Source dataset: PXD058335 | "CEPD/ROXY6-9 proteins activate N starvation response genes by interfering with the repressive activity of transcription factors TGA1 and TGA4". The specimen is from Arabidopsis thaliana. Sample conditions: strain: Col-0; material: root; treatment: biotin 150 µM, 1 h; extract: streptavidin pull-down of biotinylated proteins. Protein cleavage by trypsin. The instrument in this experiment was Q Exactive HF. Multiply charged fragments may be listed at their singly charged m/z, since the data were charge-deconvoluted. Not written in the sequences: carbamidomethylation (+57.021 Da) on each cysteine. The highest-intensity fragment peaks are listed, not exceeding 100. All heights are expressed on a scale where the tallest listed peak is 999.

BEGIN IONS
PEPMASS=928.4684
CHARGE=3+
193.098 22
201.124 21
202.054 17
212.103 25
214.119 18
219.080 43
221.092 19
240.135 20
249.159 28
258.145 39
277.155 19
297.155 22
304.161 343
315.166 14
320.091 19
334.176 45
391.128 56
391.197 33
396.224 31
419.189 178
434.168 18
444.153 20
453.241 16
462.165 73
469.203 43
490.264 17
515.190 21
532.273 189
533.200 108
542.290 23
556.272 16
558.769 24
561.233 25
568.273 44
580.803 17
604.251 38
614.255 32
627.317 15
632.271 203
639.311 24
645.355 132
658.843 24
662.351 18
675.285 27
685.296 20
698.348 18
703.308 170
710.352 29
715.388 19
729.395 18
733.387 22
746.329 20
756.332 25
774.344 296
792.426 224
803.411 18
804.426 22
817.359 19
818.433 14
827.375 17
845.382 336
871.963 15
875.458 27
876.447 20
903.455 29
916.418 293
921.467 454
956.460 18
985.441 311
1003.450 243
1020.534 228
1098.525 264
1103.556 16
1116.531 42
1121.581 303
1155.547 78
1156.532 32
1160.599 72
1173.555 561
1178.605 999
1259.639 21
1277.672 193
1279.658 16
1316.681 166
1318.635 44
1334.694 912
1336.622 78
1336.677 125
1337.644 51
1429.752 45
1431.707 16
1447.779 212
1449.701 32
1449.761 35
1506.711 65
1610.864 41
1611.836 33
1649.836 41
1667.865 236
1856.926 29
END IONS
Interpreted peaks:
304.161  y2 +ER
419.189  y3 +D
532.273  y4 +L
645.355  y5 +L
792.426  y6 +F
921.467  y7 +E
1020.534  y8 +V
1121.581  y9 +T
1178.605  y10 +G
1277.672  y11 +V
1334.694  y12 +G
1447.779  y13 +I
1667.865  y15 +GY
219.080  b2 +AM(ox)
391.128  b4 +GD
462.165  b5 +A
533.200  b6 +A
632.271  b7 +V
703.308  b8 +A
774.344  b9 +A
845.382  b10 +A
916.418  b11 +A
1003.450  b12 +S
1116.531  b13 +I
1173.555  b14 +G
1336.622  b15 +Y
1449.701  b16 +I
1506.711  b17 +G
903.455  y7-H2O
1160.599  y10-H2O
580.803  y10-H2O^2
1316.681  y12-H2O
658.843  y12-H2O^2
715.388  y13-H2O^2
212.103  b3-CH4SO
444.153  b5-H2O
469.203  b6-CH4SO
515.190  b6-H2O
568.273  b7-CH4SO
614.255  b7-H2O
639.311  b8-CH4SO
685.296  b8-H2O
756.332  b9-H2O
827.375  b10-H2O
985.441  b12-H2O
1098.525  b13-H2O
1155.547  b14-H2O
434.168  a5
193.098  internal GY-CO
201.124  internal SI
214.119  internal AAA
221.092  internal GY
240.135  internal SIG-H2O
249.159  internal YI-CO
258.145  internal SIG
277.155  internal YI
315.166  internal GVGT
320.091  internal M(ox)GD
334.176  internal IGY
391.197  internal GYIG
Putative IDs:
1. AM(ox)GDAAVAAAASIGYIGVGTVEFLLDER (confident, 99%)
Formula: C122H195N31O41S
Precursor mass error: -0.5 ppm
Intensity explained: 89%
Backbone bonds with an ion: 24 of 27
Order taken from the database: A1-M2, G3-D4, E27-R28